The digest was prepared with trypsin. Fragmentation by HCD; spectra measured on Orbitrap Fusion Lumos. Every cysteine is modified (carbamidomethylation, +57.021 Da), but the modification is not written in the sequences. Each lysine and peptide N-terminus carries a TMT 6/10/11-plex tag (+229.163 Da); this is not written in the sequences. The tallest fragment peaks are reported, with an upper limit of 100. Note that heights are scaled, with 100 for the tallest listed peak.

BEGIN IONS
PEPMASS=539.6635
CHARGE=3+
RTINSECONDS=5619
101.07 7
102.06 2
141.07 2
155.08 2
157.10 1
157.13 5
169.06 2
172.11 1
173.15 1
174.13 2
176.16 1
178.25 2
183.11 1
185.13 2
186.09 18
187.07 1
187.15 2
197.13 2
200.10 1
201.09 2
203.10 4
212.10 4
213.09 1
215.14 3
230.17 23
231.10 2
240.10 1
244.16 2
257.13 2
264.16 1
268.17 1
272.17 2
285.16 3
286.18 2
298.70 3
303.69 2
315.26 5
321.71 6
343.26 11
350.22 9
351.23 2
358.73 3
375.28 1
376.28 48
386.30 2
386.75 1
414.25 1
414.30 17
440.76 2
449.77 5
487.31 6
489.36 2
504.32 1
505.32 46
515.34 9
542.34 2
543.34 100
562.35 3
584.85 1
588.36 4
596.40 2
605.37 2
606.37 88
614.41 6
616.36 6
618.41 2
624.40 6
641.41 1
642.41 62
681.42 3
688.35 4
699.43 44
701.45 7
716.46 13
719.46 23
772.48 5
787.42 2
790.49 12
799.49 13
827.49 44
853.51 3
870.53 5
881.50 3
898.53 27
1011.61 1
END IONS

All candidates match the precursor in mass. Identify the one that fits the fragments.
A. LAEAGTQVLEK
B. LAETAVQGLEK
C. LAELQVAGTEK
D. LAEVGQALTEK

Which one? D, LAEVGQALTEK.

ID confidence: 99%
Assignments: 376.28 y(1)+, 505.32 y(2)+, 606.37 y(3)+, 303.69 y(3)++, 719.46 y(4)+, 790.49 y(5)+, 343.26 b(1)+, 414.30 b(2)+, 543.34 b(3)+, 642.41 b(4)+, 699.43 b(5)+, 827.49 b(6)+, 898.53 b(7)+, 1011.61 b(8)+, 487.31 y(2)-H2O+, 244.16 y(2)-H2O++, 588.36 y(3)-H2O+, 701.45 y(4)-H2O+, 351.23 y(4)-H2O++, 772.48 y(5)-H2O+, 386.75 y(5)-H2O++, 624.40 b(4)-H2O+, 681.42 b(5)-H2O+, 881.50 b(7)-NH3+, 315.26 a(1)+, 386.30 a(2)+, 515.34 a(3)+, 614.41 a(4)+, 799.49 a(6)+, 870.53 a(7)+, 157.10 int. VG, 157.13 int. AL-CO, 172.11 int. QA-CO, 185.13 int. AL, 186.09 int. GQ, 187.15 int. LT-CO, 197.13 int. LT-H2O, 200.10 int. QA, 201.09 int. AE, 203.10 int. TE-CO, 213.09 int. TE-H2O, 215.14 int. LT, 231.10 int. TE, 257.13 int. GQA, 268.17 int. ALT-H2O, 285.16 int. VGQ, 286.18 int. ALT, 101.07 immonium Q, 102.06 immonium E, 230.17 whole tag